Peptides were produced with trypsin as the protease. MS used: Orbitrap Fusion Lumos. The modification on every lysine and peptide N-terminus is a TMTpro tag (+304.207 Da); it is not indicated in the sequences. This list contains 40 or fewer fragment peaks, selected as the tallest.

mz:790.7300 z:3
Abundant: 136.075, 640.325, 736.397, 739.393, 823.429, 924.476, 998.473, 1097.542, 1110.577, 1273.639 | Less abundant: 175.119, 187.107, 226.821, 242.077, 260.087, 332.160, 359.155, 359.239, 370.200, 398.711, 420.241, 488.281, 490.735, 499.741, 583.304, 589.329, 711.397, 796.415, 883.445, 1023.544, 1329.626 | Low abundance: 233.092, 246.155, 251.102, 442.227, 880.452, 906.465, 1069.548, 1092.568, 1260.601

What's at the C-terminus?
That is arginine (R).

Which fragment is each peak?
136.08	Imm-Y
175.12	y1
187.11	SV internal
233.09	YS-H2O internal
242.08	GSD-H2O internal
246.16	y2
251.10	YS internal
260.09	GSD internal
359.16	VGSD internal
359.24	y3
420.24	b1
488.28	y4
583.30	b2
589.33	y5
640.33	b3
711.40	a4
736.40	y6
739.39	b4
796.42	b5
823.43	y7
883.45	b6
906.47	y8-H2O
924.48	y8
998.47	b7
1023.54	y9
1069.55	a8
1092.57	y10-H2O
1097.54	b8
1110.58	y10
1260.60	b9
1273.64	y11
1329.63	b10-H2O

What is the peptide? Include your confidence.
DYGVGSDVYSVTSFTELAR
Reliability: 99%

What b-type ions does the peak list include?
b1, b2, b3, b4, b5, b6, b7, b8 and b9.

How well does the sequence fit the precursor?
The calculated m/z is 790.7310, so the error is -1.3 ppm.